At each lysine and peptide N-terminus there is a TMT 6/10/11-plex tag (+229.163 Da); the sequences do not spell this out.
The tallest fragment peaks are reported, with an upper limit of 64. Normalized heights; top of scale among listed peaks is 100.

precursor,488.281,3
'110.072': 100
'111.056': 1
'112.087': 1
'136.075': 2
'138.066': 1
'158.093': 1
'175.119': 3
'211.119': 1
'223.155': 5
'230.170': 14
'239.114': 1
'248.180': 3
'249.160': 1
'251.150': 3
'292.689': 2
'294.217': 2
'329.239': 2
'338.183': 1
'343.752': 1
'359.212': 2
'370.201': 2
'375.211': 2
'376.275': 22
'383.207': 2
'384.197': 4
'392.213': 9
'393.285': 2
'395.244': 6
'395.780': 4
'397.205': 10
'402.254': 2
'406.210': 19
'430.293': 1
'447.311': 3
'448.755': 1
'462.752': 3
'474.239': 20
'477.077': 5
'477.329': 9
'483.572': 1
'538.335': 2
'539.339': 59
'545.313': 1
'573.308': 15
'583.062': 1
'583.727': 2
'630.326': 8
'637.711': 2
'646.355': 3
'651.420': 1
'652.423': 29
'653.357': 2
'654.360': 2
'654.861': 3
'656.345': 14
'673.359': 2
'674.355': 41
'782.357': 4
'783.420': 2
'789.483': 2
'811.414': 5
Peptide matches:
* EDVTHLYK - almost certain
Modified residues: only the fixed ones; Chemical formula: C61[13C]8H109N13[15N]2O19; Monoisotopic mass: 1461.8233 Da; Explained intensity: 79%; Bond coverage: 7 of 7; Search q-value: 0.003; Protein match: protein-glutamine gamma-glutamyltransferase (A0A0P0II04); Residues the ladder does not order: none
Assignments:
y1: 376.275
y2: 539.339
y3: 652.423
y4: 789.483
y4^2+: 395.244
b1: 359.212
b2: 474.239
b3: 573.308
b4: 674.355
b5: 811.414
b5^2+: 406.210
b6^2+: 462.752
b4-18: 656.345
b5-18^2+: 397.205
a3: 545.313
a5: 783.420
internal TH-28: 211.119
internal HL-28: 223.155
internal TH: 239.114
internal HL: 251.150
internal VTH: 338.183
H immonium: 110.072
Y immonium: 136.075
intact tag: 230.170

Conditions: Derived from Eriocheir sinensis. Experimental condition: material: androgenic gland. The digesting enzyme was trypsin. Acquisition details: instrument Q Exactive HF, fragmentation HCD.